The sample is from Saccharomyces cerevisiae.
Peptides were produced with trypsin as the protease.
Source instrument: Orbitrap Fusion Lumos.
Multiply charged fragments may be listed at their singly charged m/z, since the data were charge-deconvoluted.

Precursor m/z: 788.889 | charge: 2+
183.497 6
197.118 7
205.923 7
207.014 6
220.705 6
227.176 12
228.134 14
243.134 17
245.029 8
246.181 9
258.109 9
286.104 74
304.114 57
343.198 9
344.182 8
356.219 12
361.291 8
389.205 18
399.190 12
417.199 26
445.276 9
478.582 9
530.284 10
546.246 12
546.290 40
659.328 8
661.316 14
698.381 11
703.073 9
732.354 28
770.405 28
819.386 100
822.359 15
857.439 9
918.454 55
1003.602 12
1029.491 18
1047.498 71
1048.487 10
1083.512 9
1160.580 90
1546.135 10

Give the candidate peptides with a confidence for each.
SSEILEVSADGENVK (high)

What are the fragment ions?
819.386 y8, 1160.580 y11, 286.104 b3-H2O, 1047.498 y10, 304.114 b3, 918.454 y9, 546.290 y5, 732.354 y7, 417.199 b4, 1029.491 y10-H2O, 389.205 a4, 243.134 int EI, 661.316 y6, 356.219 int EIL, 399.190 b4-H2O, 227.176 int IL, 530.284 b5, 343.198 y3-NH3, 246.181 y2, 659.328 b6